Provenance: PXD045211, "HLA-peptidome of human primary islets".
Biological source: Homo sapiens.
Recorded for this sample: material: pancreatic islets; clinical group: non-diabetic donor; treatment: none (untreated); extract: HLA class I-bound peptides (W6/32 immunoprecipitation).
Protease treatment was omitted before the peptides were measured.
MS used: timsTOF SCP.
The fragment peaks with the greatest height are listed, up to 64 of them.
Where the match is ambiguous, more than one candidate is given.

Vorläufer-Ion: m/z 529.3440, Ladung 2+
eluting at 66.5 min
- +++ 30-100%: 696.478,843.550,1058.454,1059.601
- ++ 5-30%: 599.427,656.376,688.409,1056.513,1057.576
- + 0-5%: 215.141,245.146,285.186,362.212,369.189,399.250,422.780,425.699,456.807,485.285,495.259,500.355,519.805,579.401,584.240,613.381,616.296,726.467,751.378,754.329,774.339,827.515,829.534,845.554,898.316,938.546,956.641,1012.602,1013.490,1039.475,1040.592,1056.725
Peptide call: TLFPVRLLV 99%
Elemental formula: C52H88N12O11
Calculated monoisotopic mass: 1056.6696 Da
Error: +3.7 ppm
Share of listed intensity explained: 54%
Backbone bonds with an ion: 6 of 8
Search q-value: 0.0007
Source protein: Lysophosphatidylcholine acyltransferase 1 (LPCAT1, Q8NF37)
Protein positions: 52-60
Precursor neutral mass: 1056.673 Da
Residues the ladder does not order: R6-L7, L8-V9
Assigned peaks:
500.355 y4
599.427 y5
696.478 y6
843.550 y7
956.641 y8
215.141 b2
362.212 b3
827.515 b7
579.401 int PVRLL